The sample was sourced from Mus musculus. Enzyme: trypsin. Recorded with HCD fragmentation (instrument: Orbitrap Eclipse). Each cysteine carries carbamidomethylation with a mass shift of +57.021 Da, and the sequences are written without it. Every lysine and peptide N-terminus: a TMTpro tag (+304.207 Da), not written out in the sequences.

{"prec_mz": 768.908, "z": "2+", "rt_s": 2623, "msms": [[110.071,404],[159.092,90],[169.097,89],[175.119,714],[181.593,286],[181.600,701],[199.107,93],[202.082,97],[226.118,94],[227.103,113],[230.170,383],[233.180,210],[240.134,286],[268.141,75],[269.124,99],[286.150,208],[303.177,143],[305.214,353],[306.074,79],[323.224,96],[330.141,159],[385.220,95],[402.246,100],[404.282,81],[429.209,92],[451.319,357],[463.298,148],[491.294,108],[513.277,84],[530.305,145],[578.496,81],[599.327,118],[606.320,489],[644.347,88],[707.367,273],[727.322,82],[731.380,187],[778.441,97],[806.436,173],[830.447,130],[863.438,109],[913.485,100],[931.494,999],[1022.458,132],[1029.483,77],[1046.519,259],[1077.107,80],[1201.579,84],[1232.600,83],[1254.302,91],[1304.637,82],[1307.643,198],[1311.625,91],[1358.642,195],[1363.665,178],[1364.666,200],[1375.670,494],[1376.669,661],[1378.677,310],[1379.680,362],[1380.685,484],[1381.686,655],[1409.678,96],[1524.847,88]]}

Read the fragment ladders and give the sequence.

Converting the precursor at m/z 768.908 (2+) to neutral mass gives 1535.801 Da.

y ladder from the C-terminus, baseline water + proton = 19.018:
y1 175.119: +156.101 = R
y2 303.177: +128.058 = Q
y3 402.246: +99.069 = V
y4 530.305: +128.059 = Q
y5 644.347: +114.042 = N
y6 731.380: +87.033 = S
y7 830.447: +99.067 = V
y8 931.494: +101.047 = T
y9 1046.519: +115.025 = D
Gap between the last y ion and the whole peptide (MH+): 490.29 = W with the terminal +304.21

b series read N-terminus first; origin at a proton (1.007):
b1 491.294: +490.287 = W with the terminal +304.21
b2 606.320: +115.026 = D
b3 707.367: +101.047 = T
b4 806.436: +99.069 = V

Matched peptide: WDTVSNQVQR. Calculated mass: 1535.802 Da.

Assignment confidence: confident, 99%
Annotation: 159.092: imm. W; 175.119: y1; 286.150: y2-NH3; 303.177: y2; 305.214: tag ion; 330.141: SNQ internal; 385.220: y3-NH3; 402.246: y3; 429.209: VSNQ internal; 463.298: a1; 491.294: b1; 513.277: y4-NH3; 530.305: y4; 606.320: b2; 644.347: y5; 707.367: b3; 731.380: y6; 778.441: a4; 806.436: b4; 830.447: y7; 913.485: y8-H2O; 931.494: y8; 1046.519: y9